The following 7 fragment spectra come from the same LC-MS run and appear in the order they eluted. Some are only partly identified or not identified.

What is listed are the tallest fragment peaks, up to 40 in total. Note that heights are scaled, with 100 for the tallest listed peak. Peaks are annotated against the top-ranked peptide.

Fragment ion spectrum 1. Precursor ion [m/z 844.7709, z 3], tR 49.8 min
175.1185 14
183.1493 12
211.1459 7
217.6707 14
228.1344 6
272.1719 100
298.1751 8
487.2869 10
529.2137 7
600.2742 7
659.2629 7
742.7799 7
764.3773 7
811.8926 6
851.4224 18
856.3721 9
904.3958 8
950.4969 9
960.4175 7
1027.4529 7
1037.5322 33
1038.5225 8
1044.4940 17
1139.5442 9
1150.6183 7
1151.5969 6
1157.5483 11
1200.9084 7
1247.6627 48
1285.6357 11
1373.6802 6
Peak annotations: 298.1751 -> int. PIS; 487.2869 -> y5; 851.4224 -> y8; 856.3721 -> b7; 950.4969 -> y9; 1027.4529 -> b9-17; 1037.5322 -> y10; 1139.5442 -> b10-18; 1150.6183 -> y11; 1157.5483 -> b10; 1247.6627 -> y12; 1285.6357 -> b11
Rank 1: (+57.02)-TSETKHDTSLKPISVSYNPATAK (confidence 20%) / TSETKH(+57.02)DTSLKPISVSYNPATAK (confidence 5%) / TSETK(+57.02)HDTSLKPISVSYNPATAK (confidence 5%) / other (confidence 70%)

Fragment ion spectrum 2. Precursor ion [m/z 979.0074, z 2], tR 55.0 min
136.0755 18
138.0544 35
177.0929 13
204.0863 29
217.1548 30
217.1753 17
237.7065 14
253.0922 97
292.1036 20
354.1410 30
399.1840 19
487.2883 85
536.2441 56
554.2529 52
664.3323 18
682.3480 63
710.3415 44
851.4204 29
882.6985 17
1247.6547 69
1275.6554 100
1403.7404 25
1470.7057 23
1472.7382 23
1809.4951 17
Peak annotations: 136.0755 -> immonium Y; 253.0922 -> b2; 354.1410 -> b3; 487.2883 -> y5; 536.2441 -> b5-18; 554.2529 -> b5; 664.3323 -> b6-18; 682.3480 -> b6; 851.4204 -> y8; 1275.6554 -> y12; 1403.7404 -> y13; 1470.7057 -> b13
Rank 1: HDTSLKPIS(+27.99)VSYNPATAK (confidence 35%) / other (confidence 65%)

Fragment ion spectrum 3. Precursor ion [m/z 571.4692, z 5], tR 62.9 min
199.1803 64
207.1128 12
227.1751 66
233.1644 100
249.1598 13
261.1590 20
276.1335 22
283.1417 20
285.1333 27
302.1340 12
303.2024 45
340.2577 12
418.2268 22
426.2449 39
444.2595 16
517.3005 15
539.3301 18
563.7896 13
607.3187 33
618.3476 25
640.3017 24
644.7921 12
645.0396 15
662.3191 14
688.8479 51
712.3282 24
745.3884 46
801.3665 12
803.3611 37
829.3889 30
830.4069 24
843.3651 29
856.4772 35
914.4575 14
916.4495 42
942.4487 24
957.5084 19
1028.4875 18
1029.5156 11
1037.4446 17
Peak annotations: 233.1644 -> a2; 261.1590 -> b2; 303.2024 -> y3; 418.2268 -> y4; 517.3005 -> y5; 618.3476 -> y6; 1028.4875 -> y10
Rank 1: LFQFH(+57.02)FHWGSTNEHGSEHTVDGVK (confidence 10%) / LFQFHFH(+57.02)WGSTNEHGSEHTVDGVK (confidence 10%) / LFQFHFHWGSTNEH(+57.02)GSEHTVDGVK (confidence 10%) / other (confidence 70%)

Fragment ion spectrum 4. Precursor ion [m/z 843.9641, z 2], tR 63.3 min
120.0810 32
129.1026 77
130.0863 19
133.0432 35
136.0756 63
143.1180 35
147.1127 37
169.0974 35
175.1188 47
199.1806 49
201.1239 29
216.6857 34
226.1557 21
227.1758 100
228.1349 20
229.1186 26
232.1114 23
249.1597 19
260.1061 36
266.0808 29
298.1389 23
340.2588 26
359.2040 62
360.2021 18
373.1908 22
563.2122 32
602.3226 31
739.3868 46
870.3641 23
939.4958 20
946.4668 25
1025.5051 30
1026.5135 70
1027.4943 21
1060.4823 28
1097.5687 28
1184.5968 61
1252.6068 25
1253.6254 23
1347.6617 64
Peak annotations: 136.0756 -> immonium Y; 175.1188 -> y1; 199.1806 -> a2; 227.1758 -> b2; 228.1349 -> int. NL; 340.2588 -> b3; 359.2040 -> y3; 602.3226 -> y6; 939.4958 -> y9-18; 1097.5687 -> y11; 1184.5968 -> y12; 1347.6617 -> y13
Rank 1: LLIYSAS(-18.01)NLQSGVPSR (confidence 25%) / LLIYSASNLQS(-18.01)GVPSR (confidence 15%) / other (confidence 60%)

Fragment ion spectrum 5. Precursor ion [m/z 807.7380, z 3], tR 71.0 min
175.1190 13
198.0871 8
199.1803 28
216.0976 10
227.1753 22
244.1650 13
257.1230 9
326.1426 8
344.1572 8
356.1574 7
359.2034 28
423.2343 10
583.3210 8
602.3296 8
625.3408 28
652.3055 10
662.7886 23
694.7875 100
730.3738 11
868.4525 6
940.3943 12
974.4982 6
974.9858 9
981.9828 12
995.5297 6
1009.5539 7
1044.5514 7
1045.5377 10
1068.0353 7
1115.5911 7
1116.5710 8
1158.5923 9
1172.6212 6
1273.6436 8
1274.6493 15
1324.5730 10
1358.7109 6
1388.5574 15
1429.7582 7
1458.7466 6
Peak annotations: 175.1190 -> y1; 356.1574 -> b4-18; 625.3408 -> y6; 974.9858 -> y17(2+); 1009.5539 -> y9; 1068.0353 -> y19(2+); 1172.6212 -> y10; 1358.7109 -> y11
Rank 1: ASQSVS(-18.01)SSYLAWYQQKPGQAPR (confidence 10%) / ASQSVSS(-18.01)SYLAWYQQKPGQAPR (confidence 10%) / ASQSVSSS(-18.01)YLAWYQQKPGQAPR (confidence 10%) / other (confidence 70%)

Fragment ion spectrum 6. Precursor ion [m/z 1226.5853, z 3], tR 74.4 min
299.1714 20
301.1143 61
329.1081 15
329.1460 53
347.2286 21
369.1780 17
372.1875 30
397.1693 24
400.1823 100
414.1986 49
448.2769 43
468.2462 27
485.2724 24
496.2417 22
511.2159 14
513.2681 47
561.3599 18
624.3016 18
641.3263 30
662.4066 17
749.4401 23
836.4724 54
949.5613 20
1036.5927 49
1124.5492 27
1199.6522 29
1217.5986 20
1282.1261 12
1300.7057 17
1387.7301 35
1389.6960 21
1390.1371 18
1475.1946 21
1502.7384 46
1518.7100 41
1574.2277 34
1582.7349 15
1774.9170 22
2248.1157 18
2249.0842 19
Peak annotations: 299.1714 -> int. NAL; 301.1143 -> int. DNA; 329.1460 -> b3; 347.2286 -> y3; 372.1875 -> a4; 400.1823 -> b4; 414.1986 -> int. DNAL; 448.2769 -> y4; 485.2724 -> a5; 496.2417 -> b5-17; 513.2681 -> b5; 561.3599 -> y5; 624.3016 -> b6-17; 641.3263 -> b6; 662.4066 -> y6; 749.4401 -> y7; 836.4724 -> y8; 949.5613 -> y9; 1036.5927 -> y10; 1199.6522 -> y11; 1300.7057 -> y12; 1387.7301 -> y13; 1574.2277 -> y29-18(2+); 2249.0842 -> y20
Rank 1: VDNALQSGNSQESVTEQDSK(+58.01)DSTYSLSSTLTLSK (confidence 35%) / other (confidence 65%)

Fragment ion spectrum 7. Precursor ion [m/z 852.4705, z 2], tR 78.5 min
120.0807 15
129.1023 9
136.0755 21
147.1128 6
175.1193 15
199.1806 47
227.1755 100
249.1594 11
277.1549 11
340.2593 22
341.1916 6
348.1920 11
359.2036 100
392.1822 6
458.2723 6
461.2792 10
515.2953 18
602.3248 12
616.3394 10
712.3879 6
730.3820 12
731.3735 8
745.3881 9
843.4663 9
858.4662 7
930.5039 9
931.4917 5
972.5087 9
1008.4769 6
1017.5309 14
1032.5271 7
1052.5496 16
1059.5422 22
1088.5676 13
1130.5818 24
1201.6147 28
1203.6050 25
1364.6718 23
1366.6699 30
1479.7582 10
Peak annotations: 136.0755 -> immonium Y; 175.1193 -> y1; 199.1806 -> a2; 227.1755 -> b2; 249.1594 -> int. IY-28; 277.1549 -> int. IY; 340.2593 -> b3; 341.1916 -> y3-18; 348.1920 -> int. IYA; 359.2036 -> y3; 458.2723 -> y4; 461.2792 -> int. LIYA; 515.2953 -> y5; 602.3248 -> y6; 730.3820 -> y7; 843.4663 -> y8; 972.5087 -> y9; 1059.5422 -> y10; 1130.5818 -> y11; 1201.6147 -> y12; 1364.6718 -> y13
Rank 1: LLIYAAST(+27.99)LQSGVPSR (confidence 85%) / other (confidence 15%)

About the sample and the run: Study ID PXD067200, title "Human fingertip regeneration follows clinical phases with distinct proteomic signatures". Organism of origin: Homo sapiens. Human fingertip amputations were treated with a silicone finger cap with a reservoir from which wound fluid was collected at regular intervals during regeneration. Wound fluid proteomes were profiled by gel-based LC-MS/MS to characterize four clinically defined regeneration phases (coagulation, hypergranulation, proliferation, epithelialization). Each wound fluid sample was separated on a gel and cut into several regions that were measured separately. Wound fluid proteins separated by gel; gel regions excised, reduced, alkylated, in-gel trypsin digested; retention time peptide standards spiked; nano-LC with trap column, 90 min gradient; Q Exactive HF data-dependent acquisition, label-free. Conditions of this sample: material: wound fluid; clinical group: fingertip amputation wound; treatment: silicone finger cap. For digestion, trypsin was used. MS instrument: Q Exactive HF.